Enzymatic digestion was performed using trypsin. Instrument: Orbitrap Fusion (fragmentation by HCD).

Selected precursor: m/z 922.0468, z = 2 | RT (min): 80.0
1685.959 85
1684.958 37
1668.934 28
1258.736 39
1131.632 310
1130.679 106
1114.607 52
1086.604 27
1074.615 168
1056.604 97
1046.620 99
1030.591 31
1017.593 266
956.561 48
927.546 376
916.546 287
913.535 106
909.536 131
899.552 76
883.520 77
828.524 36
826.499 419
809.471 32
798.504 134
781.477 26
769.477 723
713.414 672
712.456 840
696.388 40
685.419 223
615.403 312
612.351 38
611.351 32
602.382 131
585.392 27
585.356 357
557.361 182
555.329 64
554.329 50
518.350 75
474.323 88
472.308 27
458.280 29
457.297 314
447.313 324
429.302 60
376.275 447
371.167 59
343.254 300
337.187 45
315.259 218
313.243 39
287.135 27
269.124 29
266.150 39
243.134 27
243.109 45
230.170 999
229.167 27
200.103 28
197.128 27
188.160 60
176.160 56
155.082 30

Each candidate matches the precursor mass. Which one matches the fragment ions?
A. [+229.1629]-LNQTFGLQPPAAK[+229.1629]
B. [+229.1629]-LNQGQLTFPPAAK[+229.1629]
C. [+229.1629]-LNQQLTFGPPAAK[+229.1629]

Candidate C: [+229.1629]-LNQQLTFGPPAAK[+229.1629]. Looking at matched b and y ions, we get 10 for A, 11 for B and 18 for C.

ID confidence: 99%
Matched peaks: y1 (376.275) | y2 (447.313) | y3 (518.350) | y4 (615.403) | y5 (712.456) | y6 (769.477) | y7 (916.546) | y8 (1017.593) | y9 (1130.679) | y10 (1258.736) | b1 (343.254) | b2 (457.297) | b3 (585.356) | b4 (713.414) | b5 (826.499) | b6 (927.546) | b7 (1074.615) | b8 (1131.632) | b4-NH3 (696.388) | b5-NH3 (809.471) | b6-H2O (909.536) | b7-H2O (1056.604) | b8-NH3 (1114.607) | a1 (315.259) | a2 (429.302) | a3 (557.361) | a4 (685.419) | a5 (798.504) | a6 (899.552) | a7 (1046.620) | parent-NH3++ (913.535) | int GP (155.082) | int NQ (243.109) | int PPA (266.150) | int PPAA (337.187) | int NQQ (371.167) | intact tag (230.170)